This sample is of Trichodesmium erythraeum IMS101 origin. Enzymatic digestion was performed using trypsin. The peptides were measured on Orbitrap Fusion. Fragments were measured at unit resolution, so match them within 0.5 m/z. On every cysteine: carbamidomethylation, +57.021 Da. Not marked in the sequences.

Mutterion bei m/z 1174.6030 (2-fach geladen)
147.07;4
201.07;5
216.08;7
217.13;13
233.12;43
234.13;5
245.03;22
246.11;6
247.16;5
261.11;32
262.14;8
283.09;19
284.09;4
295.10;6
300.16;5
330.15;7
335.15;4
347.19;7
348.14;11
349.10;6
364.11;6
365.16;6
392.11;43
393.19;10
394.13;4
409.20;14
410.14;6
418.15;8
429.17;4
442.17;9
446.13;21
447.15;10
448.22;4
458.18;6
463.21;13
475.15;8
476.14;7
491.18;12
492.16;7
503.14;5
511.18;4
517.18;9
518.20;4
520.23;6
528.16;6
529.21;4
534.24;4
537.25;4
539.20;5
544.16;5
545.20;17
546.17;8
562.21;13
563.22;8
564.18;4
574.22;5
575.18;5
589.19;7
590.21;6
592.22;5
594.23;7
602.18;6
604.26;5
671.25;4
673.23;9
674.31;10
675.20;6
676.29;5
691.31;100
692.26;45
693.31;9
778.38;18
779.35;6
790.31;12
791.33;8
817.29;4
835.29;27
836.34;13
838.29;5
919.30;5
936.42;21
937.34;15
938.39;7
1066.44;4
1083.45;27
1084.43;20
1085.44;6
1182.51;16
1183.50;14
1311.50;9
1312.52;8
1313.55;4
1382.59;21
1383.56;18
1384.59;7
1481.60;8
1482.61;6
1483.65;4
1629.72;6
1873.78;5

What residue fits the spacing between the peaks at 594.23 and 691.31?
The gap amounts to 97.08; the matching residue is proline (P) at residue mass 97.05.

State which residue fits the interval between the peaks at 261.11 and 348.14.
The peaks are 87.03 apart, matching serine (S) with residue mass 87.03.

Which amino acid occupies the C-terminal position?
K (lysine).

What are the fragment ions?
y1 = 147.07, y2 = 246.11, y3 = 409.20, y4 = 537.25, y5 = 594.23, y6 = 691.31, y7 = 778.38, y8 = 835.29, y9 = 936.42, y10 = 1083.45, y11 = 1182.51, y12 = 1311.50, y13 = 1382.59, b2 = 261.11, b3 = 348.14, y3-NH3 = 392.11, y4-NH3 = 520.23, y6-H2O = 673.23, y6-NH3 = 674.31, y8-H2O = 817.29, y9-NH3 = 919.30, y10-NH3 = 1066.44, b3-H2O = 330.15, b4-H2O = 458.18, a2 = 233.12, a5 = 545.20, a15 = 1629.72, y3-NH3 13C = 393.19, y6 13C = 692.26, y7 13C = 779.35, y8 13C = 836.34, y9 13C = 937.34, y10 13C = 1084.43, y11 13C = 1183.50, y12 13C = 1312.52, y13 13C = 1383.56

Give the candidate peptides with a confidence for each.
FLSQPFFVAEVFTGSPGQYVK
Probability correct: 0.99